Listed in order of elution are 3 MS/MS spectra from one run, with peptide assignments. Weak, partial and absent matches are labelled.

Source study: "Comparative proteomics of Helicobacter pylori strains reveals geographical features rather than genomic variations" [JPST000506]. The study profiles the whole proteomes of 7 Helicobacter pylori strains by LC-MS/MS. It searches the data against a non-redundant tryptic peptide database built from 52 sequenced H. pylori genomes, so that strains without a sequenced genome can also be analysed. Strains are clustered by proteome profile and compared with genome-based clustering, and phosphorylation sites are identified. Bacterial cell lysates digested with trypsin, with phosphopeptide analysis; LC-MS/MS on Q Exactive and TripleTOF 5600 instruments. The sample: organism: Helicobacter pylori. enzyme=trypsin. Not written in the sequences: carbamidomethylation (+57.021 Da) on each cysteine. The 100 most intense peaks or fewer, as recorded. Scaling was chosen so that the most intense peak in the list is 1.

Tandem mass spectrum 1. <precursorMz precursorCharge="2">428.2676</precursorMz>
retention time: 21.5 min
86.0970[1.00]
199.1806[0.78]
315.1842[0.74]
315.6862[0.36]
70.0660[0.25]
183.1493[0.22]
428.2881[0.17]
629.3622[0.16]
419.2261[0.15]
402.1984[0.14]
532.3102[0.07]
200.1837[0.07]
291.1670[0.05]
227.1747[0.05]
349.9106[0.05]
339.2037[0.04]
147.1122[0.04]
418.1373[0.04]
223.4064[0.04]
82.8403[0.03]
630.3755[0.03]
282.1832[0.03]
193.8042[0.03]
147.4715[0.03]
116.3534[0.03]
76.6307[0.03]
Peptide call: LIPLQSGK
Confidence in the match: near certain
Precursor error: -2.2 ppm; Neutral mass: 854.521 Da; Order taken from the database: S6-G7
What each peak is: 147.1122 y1 | 291.1670 y3 | 419.2261 y4 | 532.3102 y5 | 629.3622 y6 | 315.1842 y6++ | 227.1747 b2 | 402.1984 y4-NH3 | 199.1806 a2 | 339.2037 int. PLQ | 70.0660 imm(P) | 86.0970 imm(L/I) | 200.1837 a2 iso1 | 315.6862 y6++ iso1

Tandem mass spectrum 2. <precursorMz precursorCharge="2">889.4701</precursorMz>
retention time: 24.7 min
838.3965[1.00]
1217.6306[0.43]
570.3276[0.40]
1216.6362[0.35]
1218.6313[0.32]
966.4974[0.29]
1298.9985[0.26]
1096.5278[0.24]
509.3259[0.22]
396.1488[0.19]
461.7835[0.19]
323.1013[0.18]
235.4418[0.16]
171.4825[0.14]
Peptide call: KAQEILEKPDAGSYTK
Confidence in the match: toss-up
Neutral mass: 1776.926 Da
What each peak is: 838.3965 y8 | 966.4974 y9 | 570.3276 b5

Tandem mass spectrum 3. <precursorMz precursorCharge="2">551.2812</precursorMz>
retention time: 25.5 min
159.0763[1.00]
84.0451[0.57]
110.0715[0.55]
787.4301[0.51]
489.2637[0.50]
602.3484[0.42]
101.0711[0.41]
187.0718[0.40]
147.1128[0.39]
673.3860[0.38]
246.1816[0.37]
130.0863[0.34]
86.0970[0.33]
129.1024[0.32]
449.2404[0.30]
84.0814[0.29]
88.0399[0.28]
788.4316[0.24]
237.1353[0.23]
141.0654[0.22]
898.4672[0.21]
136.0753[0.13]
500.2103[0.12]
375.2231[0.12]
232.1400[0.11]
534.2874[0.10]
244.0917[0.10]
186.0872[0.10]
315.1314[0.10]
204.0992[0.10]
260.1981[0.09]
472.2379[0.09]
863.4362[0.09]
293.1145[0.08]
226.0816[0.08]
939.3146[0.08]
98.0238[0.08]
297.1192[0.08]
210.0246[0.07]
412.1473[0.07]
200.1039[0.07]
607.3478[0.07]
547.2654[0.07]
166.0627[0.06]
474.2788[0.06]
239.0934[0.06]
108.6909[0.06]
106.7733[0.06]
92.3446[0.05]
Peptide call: DAQNALNEVK
Confidence in the match: near certain
Precursor error: +1.5 ppm; Neutral mass: 1100.548 Da; Order taken from the database: D1-A2
What each peak is: 147.1128 y1 | 246.1816 y2 | 375.2231 y3 | 489.2637 y4 | 602.3484 y5 | 673.3860 y6 | 787.4301 y7 | 187.0718 b2 | 315.1314 b3 | 500.2103 b5 | 129.1024 y1-H2O | 130.0863 y1-NH3 | 472.2379 y4-NH3 | 898.4672 y8-NH3 | 449.2404 y8-H2O++ | 297.1192 b3-H2O | 412.1473 b4-NH3 | 88.0399 a1 | 159.0763 a2 | 186.0872 int. NA | 200.1039 int. AQ | 226.0816 int. NE-H2O | 244.0917 int. NE | 84.0451 imm(E-H2O) | 84.0814 imm(K-NH3) | 86.0970 imm(L/I) | 101.0711 imm(Q) | 788.4316 y7 iso1